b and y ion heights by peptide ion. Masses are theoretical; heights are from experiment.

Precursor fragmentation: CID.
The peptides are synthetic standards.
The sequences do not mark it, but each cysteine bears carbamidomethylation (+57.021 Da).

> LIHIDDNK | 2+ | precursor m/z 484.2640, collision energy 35
147.113,1 (y1) | 227.175,4 (b2) | 239.163,1 (b4++) | 246.108,1 (y4++) | 261.156,32 (y2) | 364.234,16 (b3) | 371.180,100 (y6++) | 376.183,6 (y3) |
411.211,1 (b7++) | 427.722,7 (y7++) | 477.318,1 (b4) | 491.210,6 (y4) | 592.345,6 (b5) | 604.294,21 (y5) | 707.372,38 (b6) | 741.353,27 (y6) |
821.415,2 (b7) | 854.437,1 (y7)

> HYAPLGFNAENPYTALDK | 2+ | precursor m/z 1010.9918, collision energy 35
301.130,17 (b2) | 372.167,16 (b3) | 375.224,6 (y3) | 446.261,8 (y4) | 486.240,1 (b9++) | 525.759,1 (y9++) | 547.309,7 (y5) | 550.762,1 (b10++) |
561.277,1 (y10++) | 582.303,6 (b5) | 639.325,5 (b6) | 710.372,1 (y6) | 737.841,1 (b13++) | 776.886,1 (y14++) | 786.393,11 (b7) | 788.365,3 (b14++) |
807.425,29 (y7) | 823.884,2 (b15++) | 860.931,68 (y16++) | 880.426,3 (b16++) | 900.436,7 (b8) | 921.468,20 (y8) | 937.939,3 (b17++) | 942.462,16 (y17++) |
971.473,6 (b9) | 1050.510,10 (y9) | 1100.516,19 (b10) | 1121.547,12 (y10) | 1214.559,25 (b11) | 1235.590,25 (y11) | 1311.612,1 (b12) | 1382.659,11 (y12) |
1439.680,19 (y13) | 1474.675,7 (b13) | 1552.764,2 (y14) | 1575.723,7 (b14) | 1646.760,8 (b15) | 1649.817,100 (y15) | 1720.854,46 (y16) | 1759.844,5 (b16) |
1874.871,5 (b17) | 1883.917,2 (y17)

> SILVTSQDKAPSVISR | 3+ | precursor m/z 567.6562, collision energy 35
175.119,1 (y1) | 188.121,1 (y3++) | 201.123,20 (b2) | 237.655,1 (y4++) | 262.151,3 (y2) | 281.171,1 (y5++) | 314.207,21 (b3) | 329.698,100 (y6++) |
365.216,4 (y7++) | 375.235,12 (y3) | 413.276,17 (b4) | 429.264,3 (y8++) | 474.303,12 (y4) | 486.777,19 (y9++) | 514.324,11 (b5) | 522.290,56 (b10++) |
550.807,7 (y10++) | 561.336,10 (y5) | 594.323,25 (y11++) | 601.356,2 (b6) | 614.333,5 (b12++) | 658.388,70 (y6) | 720.409,2 (b14++) | 729.414,5 (b7) |
729.425,5 (y7) | 763.925,3 (b15++) | 807.465,1 (y15++) | 844.441,3 (b8) | 857.520,1 (y8) | 972.536,6 (b9) | 972.547,6 (y9) | 1043.573,40 (b10) |
1100.606,1 (y10) | 1140.626,1 (b11) | 1187.638,1 (y11) | 1227.658,1 (b12) | 1326.726,1 (b13)

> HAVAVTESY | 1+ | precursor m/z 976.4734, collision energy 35
308.172,12 (b3) | 379.209,34 (b4) | 398.156,1 (y3) | 478.277,79 (b5) | 499.203,5 (y4) | 579.325,31 (b6) | 598.272,2 (y5) | 669.309,6 (y6) |
708.367,100 (b7) | 768.377,13 (y7) | 795.400,98 (b8) | 839.415,3 (y8)

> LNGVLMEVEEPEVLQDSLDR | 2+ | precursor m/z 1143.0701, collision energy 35
384.224,1 (b4) | 403.230,1 (y3) | 490.262,5 (y4) | 497.308,1 (b5) | 586.301,1 (y10++) | 605.289,5 (y5) | 628.349,2 (b6) | 715.344,1 (y12++) |
733.348,7 (y6) | 757.391,4 (b7) | 764.878,1 (y13++) | 829.399,1 (y14++) | 846.432,22 (y7) | 856.460,8 (b8) | 945.500,5 (y8) | 951.462,2 (y16++) |
985.502,11 (b9) | 1000.996,2 (y17++) | 1074.543,2 (y9) | 1086.528,3 (y19++) | 1114.545,34 (b10) | 1171.595,100 (y10) | 1211.598,1 (b11) | 1300.638,34 (y11) |
1340.640,2 (b12) | 1429.681,39 (y12) | 1439.709,8 (b13) | 1528.749,19 (y13) | 1552.793,4 (b14) | 1657.792,14 (y14) | 1680.851,3 (b15) | 1788.832,10 (y15) |
1795.878,2 (b16) | 1882.910,1 (b17) | 1901.916,4 (y16) | 1995.994,1 (b18)

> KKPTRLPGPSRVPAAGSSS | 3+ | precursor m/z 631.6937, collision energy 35
193.082,1 (y2) | 228.152,1 (b4++) | 257.197,2 (b2) | 280.114,1 (y3) | 306.203,1 (b5++) | 337.135,1 (y4) | 354.250,1 (b3) | 362.745,1 (b6++) |
408.173,1 (y5) | 411.271,1 (b7++) | 416.220,1 (y9++) | 439.782,1 (b8++) | 455.298,1 (b4) | 479.210,1 (y6) | 488.309,1 (b9++) | 508.262,1 (y11++) |
531.825,1 (b10++) | 536.773,1 (y12++) | 576.262,1 (y7) | 585.299,1 (y13++) | 609.875,1 (b11++) | 611.399,1 (b5) | 659.409,1 (b12++) | 675.331,1 (y8) |
707.936,1 (b13++) | 719.892,1 (y15++) | 724.483,1 (b6) | 743.454,1 (b14++) | 770.416,1 (y16++) | 778.973,1 (b15++) | 807.484,1 (b16++) | 818.942,100 (y17++) |
821.536,1 (b7) | 831.432,1 (y9) | 851.000,1 (b17++) | 878.557,1 (b8) | 882.989,15 (y18++) | 894.516,1 (b18++) | 918.464,1 (y10) | 1015.517,1 (y11) |
1062.642,1 (b10) | 1072.538,1 (y12) | 1169.591,1 (y13) | 1218.743,1 (b11) | 1282.675,1 (y14)

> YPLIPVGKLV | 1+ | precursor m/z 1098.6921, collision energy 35
359.265,2 (y3) | 374.207,4 (b3) | 416.287,4 (y4) | 487.292,8 (b4) | 515.355,1 (y5) | 584.344,1 (b5) | 612.408,100 (y6) | 683.413,12 (b6) |
725.492,20 (y7) | 740.434,6 (b7) | 838.576,3 (y8) | 868.529,33 (b8) | 935.629,5 (y9) | 981.613,58 (b9)